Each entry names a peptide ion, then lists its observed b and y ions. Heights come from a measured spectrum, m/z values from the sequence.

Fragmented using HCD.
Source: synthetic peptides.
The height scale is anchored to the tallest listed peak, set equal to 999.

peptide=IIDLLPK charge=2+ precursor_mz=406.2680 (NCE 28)
698.4447|517 (y6), 585.3607|922 (y5), 470.3337|112 (y4), 455.2864|39 (b4), 357.2496|92 (y3), 349.7260|19 (y6(2+)),
342.2024|164 (b3), 244.1656|999 (y2), 227.1754|166 (b2), 147.1128|41 (y1)

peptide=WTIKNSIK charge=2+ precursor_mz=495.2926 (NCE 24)
843.4723|249 (b7), 803.4985|623 (y7), 730.3882|136 (b6), 702.4509|999 (y6), 589.3668|357 (y5), 529.3133|29 (b4),
461.2718|173 (y4), 402.2529|242 (y7(2+)), 351.7291|63 (y6(2+)), 347.2289|34 (y3), 288.1343|471 (b2), 260.1969|58 (y2),
147.1128|566 (y1)

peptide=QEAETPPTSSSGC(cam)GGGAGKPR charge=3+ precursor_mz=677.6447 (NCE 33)
1375.6383|61 (y15), 1278.5856|50 (y14), 1177.5378|59 (y13), 1003.4738|54 (y11), 916.4418|81 (y10), 859.4203|48 (y9),
851.8943|74 (y18(2+)), 787.3730|148 (y17(2+)), 736.8492|999 (y16(2+)), 699.3896|129 (y8), 688.3228|226 (y15(2+)), 589.2726|36 (y13(2+)),
457.2881|51 (y4), 430.2138|34 (y9(2+)), 350.1985|62 (y8(2+)), 272.1717|67 (y2), 258.1085|136 (b2), 175.1190|57 (y1)

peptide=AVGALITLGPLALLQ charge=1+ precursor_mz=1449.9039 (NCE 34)
1190.7507|15 (b13), 1077.6666|50 (b12), 1006.6295|35 (b11), 893.5455|44 (b10), 824.5240|15 (y8), 796.4927|119 (b9),
739.4713|129 (b8), 711.4399|138 (y7), 654.4185|232 (y6), 626.3872|409 (b7), 525.3395|441 (b6), 444.2816|69 (y4),
412.2554|999 (b5), 373.2445|79 (y3), 299.1714|631 (b4), 260.1605|198 (y2), 228.1343|342 (b3), 171.1128|73 (b2),
147.0764|171 (y1)